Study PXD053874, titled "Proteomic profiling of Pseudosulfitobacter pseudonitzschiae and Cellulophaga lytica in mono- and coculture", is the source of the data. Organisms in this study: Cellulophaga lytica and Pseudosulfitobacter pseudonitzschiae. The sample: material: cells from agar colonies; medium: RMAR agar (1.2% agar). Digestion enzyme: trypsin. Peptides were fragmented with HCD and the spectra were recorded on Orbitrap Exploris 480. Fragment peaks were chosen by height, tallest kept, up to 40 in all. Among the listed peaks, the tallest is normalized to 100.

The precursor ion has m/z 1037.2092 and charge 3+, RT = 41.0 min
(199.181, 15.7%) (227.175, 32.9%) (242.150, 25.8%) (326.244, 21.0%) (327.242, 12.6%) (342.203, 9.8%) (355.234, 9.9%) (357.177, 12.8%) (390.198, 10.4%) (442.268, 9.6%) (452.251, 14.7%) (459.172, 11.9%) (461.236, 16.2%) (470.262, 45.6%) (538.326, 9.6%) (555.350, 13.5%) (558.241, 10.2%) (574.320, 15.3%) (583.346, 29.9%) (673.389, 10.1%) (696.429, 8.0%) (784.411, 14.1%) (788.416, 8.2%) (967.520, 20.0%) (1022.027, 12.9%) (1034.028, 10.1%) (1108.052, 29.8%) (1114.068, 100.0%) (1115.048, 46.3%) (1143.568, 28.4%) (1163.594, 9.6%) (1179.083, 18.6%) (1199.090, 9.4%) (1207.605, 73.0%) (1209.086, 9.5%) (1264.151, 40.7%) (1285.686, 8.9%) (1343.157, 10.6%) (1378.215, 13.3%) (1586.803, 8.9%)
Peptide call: AGLIDILGAAGDTNIQGEDQQKLDVLANEK (very high, 99%)
Modifications: none
Precursor mass error: +3.8 ppm
Intensity explained: 57%
Protein's organism: Cellulophaga lytica
Explained peaks: y23(2+) at 1207.61, b5 at 470.26, int. LI at 227.18, b6 at 583.35, y20(2+) at 1108.05, y21(2+) at 1143.57, b3 at 242.15, y22(2+) at 1179.08, y4 at 461.24, int. LI-28 at 199.18, y5 at 574.32, b5-18 at 452.25, a6 at 555.35, y18(2+) at 1022.03, a4 at 327.24, y3 at 390.20, y6 at 673.39, b4 at 355.23, int. LID at 342.20, a5 at 442.27, y23-17(2+) at 1199.09, y14 at 1586.80, y7 at 788.42, b7 at 696.43